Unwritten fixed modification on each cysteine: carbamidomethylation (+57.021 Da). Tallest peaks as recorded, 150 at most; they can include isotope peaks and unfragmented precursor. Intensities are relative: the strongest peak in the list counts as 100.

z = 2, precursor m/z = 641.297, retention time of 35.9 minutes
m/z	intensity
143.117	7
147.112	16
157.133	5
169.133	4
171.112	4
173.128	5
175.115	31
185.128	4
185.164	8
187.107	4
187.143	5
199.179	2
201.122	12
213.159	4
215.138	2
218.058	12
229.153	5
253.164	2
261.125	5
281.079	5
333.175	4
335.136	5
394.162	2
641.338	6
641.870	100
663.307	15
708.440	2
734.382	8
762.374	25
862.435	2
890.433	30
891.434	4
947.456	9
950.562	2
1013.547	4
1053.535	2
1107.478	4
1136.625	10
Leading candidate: DVRQ(+0.98)YVQGCGV - high
Molecular formula: C53H84N16O19S | Calculated monoisotopic mass: 1280.5819 Da | From protein: Lysozyme C (LYZ, P61626) | Precursor neutral mass: 1280.579 Da | Stretches of unproven order: D1-Y5, G10-V11
Matched peaks: 890.433 = b7; 762.374 = b6; 663.307 = b5; 947.456 = b8; 734.382 = a6; 335.136 = y3; 891.434 = b7 isotope; 1107.478 = b9; 187.107 = a2; 862.435 = a7

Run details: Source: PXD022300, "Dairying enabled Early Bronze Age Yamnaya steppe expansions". The sample under study is from Homo sapiens. The protein sample was treated with trypsin for digestion. MS used: Q Exactive HF.